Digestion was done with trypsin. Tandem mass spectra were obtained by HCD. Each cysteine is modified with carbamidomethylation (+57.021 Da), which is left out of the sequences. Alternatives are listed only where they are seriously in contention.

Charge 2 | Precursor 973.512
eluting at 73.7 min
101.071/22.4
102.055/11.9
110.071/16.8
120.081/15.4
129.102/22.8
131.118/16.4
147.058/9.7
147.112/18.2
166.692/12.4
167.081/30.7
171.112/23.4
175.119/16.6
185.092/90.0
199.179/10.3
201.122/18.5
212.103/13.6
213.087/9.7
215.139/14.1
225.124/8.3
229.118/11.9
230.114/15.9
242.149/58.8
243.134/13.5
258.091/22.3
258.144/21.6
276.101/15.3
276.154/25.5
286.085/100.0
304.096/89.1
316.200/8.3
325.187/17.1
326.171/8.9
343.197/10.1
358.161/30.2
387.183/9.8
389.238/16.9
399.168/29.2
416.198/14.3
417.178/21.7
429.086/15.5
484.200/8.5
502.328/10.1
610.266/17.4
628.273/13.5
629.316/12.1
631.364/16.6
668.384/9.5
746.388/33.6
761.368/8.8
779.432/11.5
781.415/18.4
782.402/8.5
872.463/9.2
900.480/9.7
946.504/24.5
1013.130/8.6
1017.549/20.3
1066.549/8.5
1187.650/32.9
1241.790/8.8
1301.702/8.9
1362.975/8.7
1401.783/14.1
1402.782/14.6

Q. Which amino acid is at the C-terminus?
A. The residue is lysine (K).

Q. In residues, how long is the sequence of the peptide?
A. Peptide length = 17 residues.

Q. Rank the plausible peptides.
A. (+43.01)-EMLQTLGLASIDELIEK, almost certain

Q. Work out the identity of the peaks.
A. Q immonium 101.07; E immonium 102.06; y1-H2O+ 129.10; y1+ 147.11; internal GLA 242.15; y2-H2O+ 258.14; a2+ 276.10; y2+ 276.15; b2-H2O+ 286.09; b2+ 304.10; internal LQT-H2O 325.19; internal LQT 343.20; internal IDE 358.16; y3+ 389.24; b3-H2O+ 399.17; b3+ 417.18; y4+ 502.33; b5-H2O+ 628.27; y5+ 631.36; y6+ 746.39; y8+ 946.50; y9+ 1017.55; y11+ 1187.65; y13+ 1401.78; y13+ M+1 1402.78

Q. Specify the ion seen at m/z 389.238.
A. The peak at m/z 389.238 is assigned to y3+, which represents the last 3 residues (IEK), charge 1+.

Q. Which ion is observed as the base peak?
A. The ion b2-H2O+ gives the peak at m/z 286.085; it corresponds to the first 2 residues (EM), charge 1+ after loss of water.

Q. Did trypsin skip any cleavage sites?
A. No missed sites.